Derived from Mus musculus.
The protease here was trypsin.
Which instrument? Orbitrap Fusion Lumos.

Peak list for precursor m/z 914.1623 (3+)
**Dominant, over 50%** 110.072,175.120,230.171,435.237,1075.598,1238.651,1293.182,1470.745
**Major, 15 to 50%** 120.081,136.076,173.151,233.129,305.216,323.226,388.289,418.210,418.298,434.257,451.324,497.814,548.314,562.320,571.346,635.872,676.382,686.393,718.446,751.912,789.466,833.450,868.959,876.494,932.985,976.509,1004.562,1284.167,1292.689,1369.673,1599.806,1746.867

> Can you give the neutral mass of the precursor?
Multiplying (m/z − 1.00728) by 3 gives a neutral mass of 2739.465 Da.

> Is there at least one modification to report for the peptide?
Yes. Modification entry: a TMTpro tag on the N-terminus and a TMTpro tag on K3.

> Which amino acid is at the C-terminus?
Arginine (R).

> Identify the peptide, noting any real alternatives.
[TMTpro]-EQK[TMTpro]FETMYAQSLQIPYR (99%)

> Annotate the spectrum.
y1 175.120
y3 435.237
y4 548.314
y5 676.382
y6 789.466
y7 876.494
y8 1004.562
y9 1075.598
y10 1238.651
y11 1369.673
y12 1470.745
y13 1599.806
y14 1746.867
b1 434.257
b2 562.320
b3++ 497.814
b4++ 571.346
b5++ 635.872
b6++ 686.393
b7++ 751.912
b8++ 833.450
b9++ 868.959
b10++ 932.985
b11++ 976.509
y3-NH3 418.210
imm(F) 120.081
imm(Y) 136.076
cleaved tag 305.216

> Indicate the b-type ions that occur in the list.
b1, b2, b3, b4, b5, b6, b7, b8, b9, b10 and b11.